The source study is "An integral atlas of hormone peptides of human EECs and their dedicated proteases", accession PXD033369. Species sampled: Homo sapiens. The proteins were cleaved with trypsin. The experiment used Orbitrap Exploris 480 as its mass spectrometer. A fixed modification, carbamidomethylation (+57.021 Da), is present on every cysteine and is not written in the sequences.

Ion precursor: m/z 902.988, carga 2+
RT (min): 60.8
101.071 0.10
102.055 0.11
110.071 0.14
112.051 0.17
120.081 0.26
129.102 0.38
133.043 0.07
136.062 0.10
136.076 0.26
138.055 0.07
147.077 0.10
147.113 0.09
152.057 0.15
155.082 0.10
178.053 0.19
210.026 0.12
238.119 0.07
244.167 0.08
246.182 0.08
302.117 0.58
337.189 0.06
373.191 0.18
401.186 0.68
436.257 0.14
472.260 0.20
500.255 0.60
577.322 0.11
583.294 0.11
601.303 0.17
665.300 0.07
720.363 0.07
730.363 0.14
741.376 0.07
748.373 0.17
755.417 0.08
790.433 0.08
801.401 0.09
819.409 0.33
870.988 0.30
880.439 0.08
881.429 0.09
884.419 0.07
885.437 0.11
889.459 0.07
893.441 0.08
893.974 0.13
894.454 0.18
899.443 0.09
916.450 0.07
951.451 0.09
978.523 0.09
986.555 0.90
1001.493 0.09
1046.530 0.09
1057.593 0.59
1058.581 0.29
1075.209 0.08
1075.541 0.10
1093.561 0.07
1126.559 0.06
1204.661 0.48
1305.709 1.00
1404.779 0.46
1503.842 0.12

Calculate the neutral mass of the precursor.
From (m/z − 1.00728) × 2 we get 1803.961 Da.

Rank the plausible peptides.
1) PGM(ox)VVTFAPVNVTTEVK, good, 90%
2) P(ox)GMVVTFAPVNVTTEVK, speculative, 10%

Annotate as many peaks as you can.
- 147.113: y1+
- 246.182: y2+
- 577.322: y5+
- 790.433: y7+
- 986.555: y9+
- 1057.593: y10+
- 1204.661: y11+
- 1305.709: y12+
- 1404.779: y13+
- 1503.842: y14+
- 155.082: b2+
- 302.117: b3+
- 401.186: b4+
- 500.255: b5+
- 601.303: b6+
- 748.373: b7+
- 819.409: b8+
- 129.102: y1-H2O+
- 238.119: b3-CH4SO+
- 337.189: b4-CH4SO+
- 436.257: b5-CH4SO+
- 583.294: b6-H2O+
- 730.363: b7-H2O+
- 801.401: b8-H2O+
- 373.191: a4+
- 472.260: a5+
- 870.988: prec-CH4SO++
- 893.974: prec-H2O++
- 102.055: imm. E
- 120.081: imm. F

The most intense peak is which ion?
m/z 1305.709 corresponds to y12+, i.e. the last 12 residues (TFAPVNVTTEVK), charge 1+.

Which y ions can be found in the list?
y1, y2, y5, y7, y9, y10, y11, y12, y13 and y14.

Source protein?
Elongation factor 1-alpha 1 (EEF1A1, P68104), residues 274 to 290 (not unique: other genes encoding it, 1).